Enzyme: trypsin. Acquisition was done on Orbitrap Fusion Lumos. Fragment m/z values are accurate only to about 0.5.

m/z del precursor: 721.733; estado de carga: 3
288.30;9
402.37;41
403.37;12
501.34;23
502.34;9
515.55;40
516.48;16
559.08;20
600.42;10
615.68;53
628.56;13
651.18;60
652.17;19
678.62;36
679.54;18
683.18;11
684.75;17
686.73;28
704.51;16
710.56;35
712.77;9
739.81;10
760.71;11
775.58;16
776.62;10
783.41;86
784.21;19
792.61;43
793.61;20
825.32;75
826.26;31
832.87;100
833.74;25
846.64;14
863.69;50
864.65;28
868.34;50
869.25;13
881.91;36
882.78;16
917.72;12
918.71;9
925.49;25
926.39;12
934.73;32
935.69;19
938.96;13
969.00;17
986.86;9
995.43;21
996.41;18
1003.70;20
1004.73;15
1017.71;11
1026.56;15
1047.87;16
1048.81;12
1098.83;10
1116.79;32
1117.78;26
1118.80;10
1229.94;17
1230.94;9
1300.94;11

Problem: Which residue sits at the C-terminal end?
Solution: Residue: arginine (R).

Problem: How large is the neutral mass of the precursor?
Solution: In daltons, 2162.177, from (m/z − 1.00728) × 3.

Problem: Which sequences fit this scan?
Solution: VDQATLFDLILAANYLNIR
How sure: 0.99

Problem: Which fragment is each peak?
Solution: 288.30: y2 | 402.37: y3 | 515.55: y4 | 678.62: y5 | 792.61: y6 | 863.69: y7 | 934.73: y8 | 1047.87: y9 | 628.56: b6 | 775.58: b7 | 1003.70: b9 | 1116.79: b10 | 559.08: b10^2+ | 1229.94: b11 | 615.68: b11^2+ | 1300.94: b12 | 651.18: b12^2+ | 881.91: b16^2+ | 938.96: b17^2+ | 995.43: b18^2+ | 846.64: y7-17 | 917.72: y8-17 | 825.32: y14^2+ or b15^2+ | 403.37: y3 iso1 | 516.48: y4 iso1 | 679.54: y5 iso1 | 776.62: b7 iso1 | 793.61: y6 iso1 | 864.65: y7 iso1 | 918.71: y8-17 iso1 | 935.69: y8 iso1 | 1004.73: b9 iso1 | 1048.81: y9 iso1 | 1117.78: b10 iso1 | 1230.94: b11 iso1

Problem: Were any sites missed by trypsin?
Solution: No.

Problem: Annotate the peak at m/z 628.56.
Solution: m/z 628.56: b6, the first 6 residues (VDQATL), charge 1+.